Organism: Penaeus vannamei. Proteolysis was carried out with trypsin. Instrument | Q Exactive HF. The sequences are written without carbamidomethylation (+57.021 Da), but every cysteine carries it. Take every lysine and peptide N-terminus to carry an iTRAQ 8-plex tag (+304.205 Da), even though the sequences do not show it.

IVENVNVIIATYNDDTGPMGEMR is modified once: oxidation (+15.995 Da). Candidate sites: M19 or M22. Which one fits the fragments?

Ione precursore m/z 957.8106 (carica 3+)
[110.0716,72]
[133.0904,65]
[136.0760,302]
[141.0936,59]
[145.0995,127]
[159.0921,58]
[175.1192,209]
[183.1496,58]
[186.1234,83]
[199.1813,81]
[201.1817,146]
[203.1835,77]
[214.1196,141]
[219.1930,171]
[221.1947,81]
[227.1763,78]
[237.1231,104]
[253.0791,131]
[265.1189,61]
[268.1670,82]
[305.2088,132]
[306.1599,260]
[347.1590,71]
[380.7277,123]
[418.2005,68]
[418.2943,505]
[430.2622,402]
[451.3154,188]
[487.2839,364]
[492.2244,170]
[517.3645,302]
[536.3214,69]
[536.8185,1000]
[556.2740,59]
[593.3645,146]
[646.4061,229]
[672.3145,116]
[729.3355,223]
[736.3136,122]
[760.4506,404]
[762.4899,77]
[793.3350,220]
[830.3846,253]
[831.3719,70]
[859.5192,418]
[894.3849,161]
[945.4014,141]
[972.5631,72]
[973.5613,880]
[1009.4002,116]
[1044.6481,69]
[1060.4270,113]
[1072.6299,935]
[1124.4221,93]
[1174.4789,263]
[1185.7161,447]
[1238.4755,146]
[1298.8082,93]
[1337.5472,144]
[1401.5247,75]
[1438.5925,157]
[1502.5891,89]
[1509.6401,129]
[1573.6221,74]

M19 bears the modification, and the peptide is IVENVNVIIATYNDDTGPM[Oxidation]GEMR. Ion evidence (y2 at 306.1599 and y4 at 492.2244) fits M19, not M22.

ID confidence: near certain, 99%
Matched peaks:
- immonium Y, 136.0760
- y1, 175.1192
- int(NV-CO), 186.1234
- int(II-CO), 199.1813
- int(NV), 214.1196
- int(II), 227.1763
- int(TY-CO), 237.1231
- int(TY), 265.1189
- y2, 306.1599
- b1, 418.2943
- y4, 492.2244
- b2, 517.3645
- b3, 646.4061
- y6-CH4SO, 672.3145
- y7-CH4SO, 729.3355
- y6, 736.3136
- b4, 760.4506
- y7, 793.3350
- y8-CH4SO, 830.3846
- b5, 859.5192
- y8, 894.3849
- b6, 973.5613
- y9, 1009.4002
- b7, 1072.6299
- y10, 1124.4221
- y11-CH4SO, 1174.4789
- b8, 1185.7161
- y11, 1238.4755
- b9, 1298.8082
- y12-CH4SO, 1337.5472
- y12, 1401.5247
- y13-CH4SO, 1438.5925
- y13, 1502.5891
- y14, 1573.6221